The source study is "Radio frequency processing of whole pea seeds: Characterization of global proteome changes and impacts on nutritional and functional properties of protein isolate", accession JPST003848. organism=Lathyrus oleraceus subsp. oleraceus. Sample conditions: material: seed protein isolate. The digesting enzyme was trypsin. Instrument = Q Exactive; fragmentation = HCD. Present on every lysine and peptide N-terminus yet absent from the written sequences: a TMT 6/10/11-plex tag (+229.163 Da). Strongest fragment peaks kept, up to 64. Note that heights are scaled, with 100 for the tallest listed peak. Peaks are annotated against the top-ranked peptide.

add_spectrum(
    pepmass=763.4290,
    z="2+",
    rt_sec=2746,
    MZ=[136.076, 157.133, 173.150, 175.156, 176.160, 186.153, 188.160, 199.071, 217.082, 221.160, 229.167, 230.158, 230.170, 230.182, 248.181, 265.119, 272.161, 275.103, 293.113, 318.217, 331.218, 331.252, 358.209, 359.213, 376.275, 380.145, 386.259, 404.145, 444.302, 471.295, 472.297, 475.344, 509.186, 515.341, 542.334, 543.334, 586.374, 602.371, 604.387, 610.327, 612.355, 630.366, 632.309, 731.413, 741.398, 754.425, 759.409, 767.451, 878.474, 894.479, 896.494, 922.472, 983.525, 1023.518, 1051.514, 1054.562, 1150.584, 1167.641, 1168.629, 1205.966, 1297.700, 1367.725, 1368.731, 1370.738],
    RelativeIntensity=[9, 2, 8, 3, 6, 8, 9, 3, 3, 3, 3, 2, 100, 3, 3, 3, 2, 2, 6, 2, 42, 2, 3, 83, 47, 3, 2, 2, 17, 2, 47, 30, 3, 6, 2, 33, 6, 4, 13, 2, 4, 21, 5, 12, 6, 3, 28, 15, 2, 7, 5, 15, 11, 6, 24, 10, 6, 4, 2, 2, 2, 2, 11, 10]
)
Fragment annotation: tag ion (230.17); b1 (359.21); y1 (376.28); b2 (472.30); a1 (331.22); b3 (543.33); y2 (475.34); b5 (759.41); b7 (1051.51); b4 (630.37); a2 (444.30); y4 (767.45); b6 (922.47); y3 (604.39); a5 (731.41); y6 (983.53); y7 (1054.56); Y immonium (136.08); a6 (894.48); y3-18 (586.37); b5-18 (741.40); int(EY) (293.11); a7 (1023.52); a3 (515.34); b8 (1150.58); y5 (896.49); a4 (602.37); y8 (1167.64); b4-18 (612.36); int(SE) (217.08); int(SE-18) (199.07); precursor-18^2 (754.43); int(EY-28) (265.12); int(SEYE) (509.19); int(SEY) (380.15); y5-18 (878.47); int(EY-18) (275.10); int(LAS) (272.16)
Peptide: ELASEYEVK, high
Modifications: only the fixed ones
Molecular formula: C63[13C]8H114N12[15N]2O22
Precursor error: -0.4 ppm
Intensity explained: 87%
Cleavages seen: 8 of 8
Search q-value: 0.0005
Protein: Protein disulfide-isomerase (KIW84_052612, A0A9D4WP68)
Residues: 98-106
Protein's organism: Pisum sativum
Order not shown by the fragments: none